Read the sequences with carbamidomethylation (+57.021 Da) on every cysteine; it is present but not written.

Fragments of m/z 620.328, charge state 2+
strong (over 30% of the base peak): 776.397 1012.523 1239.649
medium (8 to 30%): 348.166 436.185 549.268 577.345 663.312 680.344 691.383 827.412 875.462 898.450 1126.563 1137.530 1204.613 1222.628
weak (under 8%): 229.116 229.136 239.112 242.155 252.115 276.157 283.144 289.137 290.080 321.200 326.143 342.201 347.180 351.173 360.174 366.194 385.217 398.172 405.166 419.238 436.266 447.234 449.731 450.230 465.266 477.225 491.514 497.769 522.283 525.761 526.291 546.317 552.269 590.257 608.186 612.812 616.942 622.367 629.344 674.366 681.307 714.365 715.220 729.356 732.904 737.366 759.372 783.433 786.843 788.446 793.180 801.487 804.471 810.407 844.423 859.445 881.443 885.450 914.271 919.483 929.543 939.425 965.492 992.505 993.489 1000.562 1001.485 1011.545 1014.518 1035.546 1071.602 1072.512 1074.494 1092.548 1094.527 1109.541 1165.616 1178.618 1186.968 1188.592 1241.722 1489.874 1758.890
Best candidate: LDIAFGTHHTK
How sure: near certain, 99%
PTMs: none; Explained intensity: 34%; Bonds covered: 8 of 10; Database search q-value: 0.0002; Measured neutral mass: 1238.641 Da; Order not fixed by the main ion series: G6-T7, T10-K11
Matched peaks: b2 (229.116), b3 (342.201), y3 (385.217), y8++ (449.731), y4 (522.283), y6-NH3 (663.312), y6 (680.344), y7 (827.412), y8 (898.450), b9 (992.505), y9 (1011.545), y10-NH3 (1109.541), y10 (1126.563), precursor (1239.649)

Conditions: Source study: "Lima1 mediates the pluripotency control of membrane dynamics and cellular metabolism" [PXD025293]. This sample is of Mus musculus origin. Experimental condition: treatment: proximity-dependent biotinylation of Lima1 interactors; extract: anti-biotin antibody enrichment of biotinylated peptides. The digesting enzyme was trypsin. MS instrument: timsTOF Pro. Fragment m/z values are singly charged equivalents where a charge could be assigned, and as recorded otherwise.